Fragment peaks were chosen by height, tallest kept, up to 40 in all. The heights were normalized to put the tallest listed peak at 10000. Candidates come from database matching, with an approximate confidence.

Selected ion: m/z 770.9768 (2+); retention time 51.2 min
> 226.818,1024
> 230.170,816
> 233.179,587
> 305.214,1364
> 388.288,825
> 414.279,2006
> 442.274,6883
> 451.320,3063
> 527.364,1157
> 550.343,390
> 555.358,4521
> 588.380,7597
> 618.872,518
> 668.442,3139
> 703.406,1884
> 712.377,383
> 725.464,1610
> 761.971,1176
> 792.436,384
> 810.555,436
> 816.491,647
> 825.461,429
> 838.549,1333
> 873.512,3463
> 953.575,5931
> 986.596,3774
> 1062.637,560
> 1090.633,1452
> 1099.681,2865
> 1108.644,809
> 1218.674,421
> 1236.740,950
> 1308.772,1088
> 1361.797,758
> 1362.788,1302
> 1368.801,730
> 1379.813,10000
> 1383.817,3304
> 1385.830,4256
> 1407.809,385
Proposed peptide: (+304.21)-HILGLDHK(+304.21)
Match probability: 99%
Elemental formula: C58[13C]14H119N15[15N]4O17
Error: +0.5 ppm
Explained intensity: 66%
Bonds covered: 7 of 7
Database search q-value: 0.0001
Fragment assignments:
> 226.818,1024 (unassigned)
> 230.170,816 (unassigned)
> 233.179,587 (unassigned)
> 305.214,1364 (whole tag)
> 388.288,825 (unassigned)
> 414.279,2006 (a1+)
> 442.274,6883 (b1+)
> 451.320,3063 (y1+)
> 527.364,1157 (a2+)
> 550.343,390 (y7++)
> 555.358,4521 (b2+)
> 588.380,7597 (y2+)
> 618.872,518 (unassigned)
> 668.442,3139 (b3+)
> 703.406,1884 (y3+)
> 712.377,383 (unassigned)
> 725.464,1610 (b4+)
> 761.971,1176 (precursor-H2O++)
> 792.436,384 (unassigned)
> 810.555,436 (a5+)
> 816.491,647 (y4+)
> 825.461,429 (unassigned)
> 838.549,1333 (b5+)
> 873.512,3463 (y5+)
> 953.575,5931 (b6+)
> 986.596,3774 (y6+)
> 1062.637,560 (a7+)
> 1090.633,1452 (b7+)
> 1099.681,2865 (y7+)
> 1108.644,809 (unassigned)
> 1218.674,421 (unassigned)
> 1236.740,950 (unassigned)
> 1308.772,1088 (unassigned)
> 1361.797,758 (unassigned)
> 1362.788,1302 (unassigned)
> 1368.801,730 (unassigned)
> 1379.813,10000 (unassigned)
> 1383.817,3304 (unassigned)
> 1385.830,4256 (unassigned)
> 1407.809,385 (unassigned)

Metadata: Proteins were proteolysed with trypsin. The mass spectrometer used for acquisition was Orbitrap Fusion Lumos.